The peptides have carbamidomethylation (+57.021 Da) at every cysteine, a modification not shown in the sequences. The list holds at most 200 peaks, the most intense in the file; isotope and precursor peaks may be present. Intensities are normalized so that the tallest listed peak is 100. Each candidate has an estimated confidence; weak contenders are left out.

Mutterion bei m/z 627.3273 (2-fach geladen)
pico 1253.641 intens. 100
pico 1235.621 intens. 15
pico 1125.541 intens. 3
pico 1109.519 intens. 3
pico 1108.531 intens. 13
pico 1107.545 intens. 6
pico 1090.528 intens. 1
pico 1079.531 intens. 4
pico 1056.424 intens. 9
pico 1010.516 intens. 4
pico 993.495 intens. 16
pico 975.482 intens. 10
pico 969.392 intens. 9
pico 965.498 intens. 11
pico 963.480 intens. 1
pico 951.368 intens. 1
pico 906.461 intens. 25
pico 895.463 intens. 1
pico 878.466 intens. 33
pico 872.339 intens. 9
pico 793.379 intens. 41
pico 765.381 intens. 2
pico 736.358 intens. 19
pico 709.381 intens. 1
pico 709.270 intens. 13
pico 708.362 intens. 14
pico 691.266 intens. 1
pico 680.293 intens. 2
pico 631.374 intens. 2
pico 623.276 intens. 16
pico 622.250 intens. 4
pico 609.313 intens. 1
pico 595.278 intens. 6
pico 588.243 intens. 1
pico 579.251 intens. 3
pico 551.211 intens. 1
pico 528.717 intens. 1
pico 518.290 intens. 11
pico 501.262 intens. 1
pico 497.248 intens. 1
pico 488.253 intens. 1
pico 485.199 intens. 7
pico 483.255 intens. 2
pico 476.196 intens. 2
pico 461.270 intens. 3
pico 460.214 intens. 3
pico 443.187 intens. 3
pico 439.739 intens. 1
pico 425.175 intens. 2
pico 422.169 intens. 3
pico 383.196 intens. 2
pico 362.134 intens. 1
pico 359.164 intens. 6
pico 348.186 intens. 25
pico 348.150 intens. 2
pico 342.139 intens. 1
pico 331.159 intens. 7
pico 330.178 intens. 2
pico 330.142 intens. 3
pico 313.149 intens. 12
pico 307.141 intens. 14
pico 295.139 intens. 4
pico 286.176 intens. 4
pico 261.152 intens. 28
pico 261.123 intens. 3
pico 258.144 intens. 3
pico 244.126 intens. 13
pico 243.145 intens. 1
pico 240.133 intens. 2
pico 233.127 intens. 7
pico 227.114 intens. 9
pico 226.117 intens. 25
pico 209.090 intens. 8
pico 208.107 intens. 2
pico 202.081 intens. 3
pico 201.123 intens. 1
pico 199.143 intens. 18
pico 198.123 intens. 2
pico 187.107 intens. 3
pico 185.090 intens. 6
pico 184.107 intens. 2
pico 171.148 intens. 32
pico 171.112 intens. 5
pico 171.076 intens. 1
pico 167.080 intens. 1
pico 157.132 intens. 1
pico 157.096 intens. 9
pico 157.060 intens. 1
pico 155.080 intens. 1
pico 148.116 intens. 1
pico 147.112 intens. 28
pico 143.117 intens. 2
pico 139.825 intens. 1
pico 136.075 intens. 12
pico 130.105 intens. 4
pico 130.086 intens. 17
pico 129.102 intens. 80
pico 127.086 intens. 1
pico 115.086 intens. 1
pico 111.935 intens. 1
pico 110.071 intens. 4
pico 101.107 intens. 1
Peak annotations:
147.112	y1 +K
261.152	y2 +N
348.186	y3 +S
461.270	y4 +L
518.290	y5 +G
631.374	y6 +I
1010.516	y9 +DTY
359.164	b3 +SRD
460.214	b4 +T
623.276	b5 +Y
736.358	b6 +I
793.379	b7 +G
906.461	b8 +L
993.495	b9 +S
497.248	b9^2
1107.545	b10 +N
129.102	y1-H2O
130.086	y1-NH3
243.145	y2-H2O
244.126	y2-NH3
330.178	y3-H2O
331.159	y3-NH3
501.262	y5-NH3
227.114	b2-NH3
342.139	b3-NH3
443.187	b4-NH3
975.482	b9-H2O
595.278	a5
708.362	a6
765.381	a7
878.466	a8
965.498	a9
1253.641	prec
143.117	int IG-CO
171.112	int IG
201.123	int LS
202.081	int SN
240.133	int GLS-H2O
258.144	int GLS
101.107	imm(K)
136.075	imm(Y)
130.105	y1-H2O+i
148.116	y1+i
Likeliest peptide: SRDTYIGLSNK
Est. probability: 99%
Modifications: none
Cleavages seen: 9 of 10
Residues the ladder does not order: S1-R2

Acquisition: Cleaved with trypsin. Data acquired on Q Exactive. Fragments with a clear isotope pattern were recalculated as singly charged ions.